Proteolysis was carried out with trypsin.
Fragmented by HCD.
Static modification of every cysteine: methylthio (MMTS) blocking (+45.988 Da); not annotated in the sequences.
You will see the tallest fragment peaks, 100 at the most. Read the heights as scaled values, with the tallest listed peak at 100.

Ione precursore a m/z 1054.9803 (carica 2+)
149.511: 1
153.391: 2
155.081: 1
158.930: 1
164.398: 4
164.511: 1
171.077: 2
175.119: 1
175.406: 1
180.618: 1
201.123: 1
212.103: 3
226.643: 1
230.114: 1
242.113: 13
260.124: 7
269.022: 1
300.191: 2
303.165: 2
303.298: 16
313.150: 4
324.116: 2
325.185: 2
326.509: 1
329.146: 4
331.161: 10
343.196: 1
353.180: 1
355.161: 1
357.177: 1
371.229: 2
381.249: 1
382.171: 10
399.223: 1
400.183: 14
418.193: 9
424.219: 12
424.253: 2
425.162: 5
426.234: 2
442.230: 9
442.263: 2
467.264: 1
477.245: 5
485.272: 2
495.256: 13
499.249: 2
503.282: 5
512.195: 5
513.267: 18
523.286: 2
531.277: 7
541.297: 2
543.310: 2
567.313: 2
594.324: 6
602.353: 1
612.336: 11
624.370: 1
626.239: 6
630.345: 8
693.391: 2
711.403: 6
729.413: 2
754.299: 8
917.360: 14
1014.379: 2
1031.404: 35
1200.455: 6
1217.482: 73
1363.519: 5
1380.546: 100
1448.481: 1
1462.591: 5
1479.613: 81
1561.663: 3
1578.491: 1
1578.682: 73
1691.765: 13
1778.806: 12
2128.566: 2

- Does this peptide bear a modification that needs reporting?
  No, nothing to report.

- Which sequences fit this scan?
  1) STAASIVVYWNYQNSTCR (99%)

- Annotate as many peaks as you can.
  b2-H2O at 171.08; y1 at 175.12; int SI at 201.12; int AAS-H2O at 212.10; int AAS at 230.11; b3-H2O at 242.11; b3 at 260.12; int SIV at 300.19; a4 at 303.17; b4-H2O at 313.15; y2 at 324.12; b4 at 331.16; int AASI at 343.20; int ASIV at 371.23; b5-H2O at 400.18; b5 at 418.19; y3 at 425.16; a6 at 503.28; y4 at 512.20; b6-H2O at 513.27; b6 at 531.28; a7 at 602.35; b7-H2O at 612.34; y5 at 626.24; b7 at 630.35; b8-H2O at 711.40; b8 at 729.41; y6 at 754.30; y7 at 917.36; y8-NH3 at 1014.38; y8 at 1031.40; y9-NH3 at 1200.46; y9 at 1217.48; y10-NH3 at 1363.52; y10 at 1380.55; y11-NH3 at 1462.59; y11 at 1479.61; y12-NH3 at 1561.66; y12 at 1578.68; y13 at 1691.77; y14 at 1778.81

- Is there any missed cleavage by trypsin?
  The peptide contains none.

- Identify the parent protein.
  Protease 1 (P15636, Achromobacter lyticus), residues 269 to 286.

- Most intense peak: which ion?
  mz=1380.546; ion=y10; description=the last 10 residues (YWNYQNSTCR), charge 1+